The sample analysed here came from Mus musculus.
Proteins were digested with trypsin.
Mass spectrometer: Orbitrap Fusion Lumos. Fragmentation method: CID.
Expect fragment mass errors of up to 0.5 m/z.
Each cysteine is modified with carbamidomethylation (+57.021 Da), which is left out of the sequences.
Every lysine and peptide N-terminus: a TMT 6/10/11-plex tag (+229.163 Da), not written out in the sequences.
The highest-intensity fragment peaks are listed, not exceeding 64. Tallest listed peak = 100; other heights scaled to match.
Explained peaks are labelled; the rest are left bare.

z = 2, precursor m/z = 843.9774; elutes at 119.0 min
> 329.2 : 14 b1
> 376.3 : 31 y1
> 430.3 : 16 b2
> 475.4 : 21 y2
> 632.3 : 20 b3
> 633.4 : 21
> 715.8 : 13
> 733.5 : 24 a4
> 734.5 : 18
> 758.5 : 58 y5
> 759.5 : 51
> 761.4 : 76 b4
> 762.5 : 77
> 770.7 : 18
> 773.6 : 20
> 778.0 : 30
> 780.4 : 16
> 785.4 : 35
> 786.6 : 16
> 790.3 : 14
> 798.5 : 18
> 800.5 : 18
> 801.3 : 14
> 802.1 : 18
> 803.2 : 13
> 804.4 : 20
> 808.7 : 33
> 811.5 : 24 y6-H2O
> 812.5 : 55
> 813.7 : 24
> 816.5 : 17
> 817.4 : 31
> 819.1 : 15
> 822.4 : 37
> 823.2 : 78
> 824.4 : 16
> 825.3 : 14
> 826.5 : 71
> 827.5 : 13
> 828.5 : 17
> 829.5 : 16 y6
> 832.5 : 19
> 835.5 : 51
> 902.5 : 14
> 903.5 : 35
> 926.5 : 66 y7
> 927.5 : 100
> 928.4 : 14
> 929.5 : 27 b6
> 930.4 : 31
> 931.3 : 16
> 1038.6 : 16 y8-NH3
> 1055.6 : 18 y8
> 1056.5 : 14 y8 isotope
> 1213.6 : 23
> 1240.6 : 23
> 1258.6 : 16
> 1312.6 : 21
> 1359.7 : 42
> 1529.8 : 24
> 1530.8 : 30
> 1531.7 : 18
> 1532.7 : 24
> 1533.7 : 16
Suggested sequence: VTW[Oxidation]EPAPGEVK [fairly high, 90%]
Formula: C72[13C]8H125N15[15N]2O22; Precursor mass error: +0.5 ppm; Matched intensity: 24%; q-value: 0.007; Protein: Collagen alpha-1(XII) chain (Col12a1, Q60847); Location: 1105-1115; Measured neutral mass: 1685.940 Da; Residues the ladder does not order: P7-E9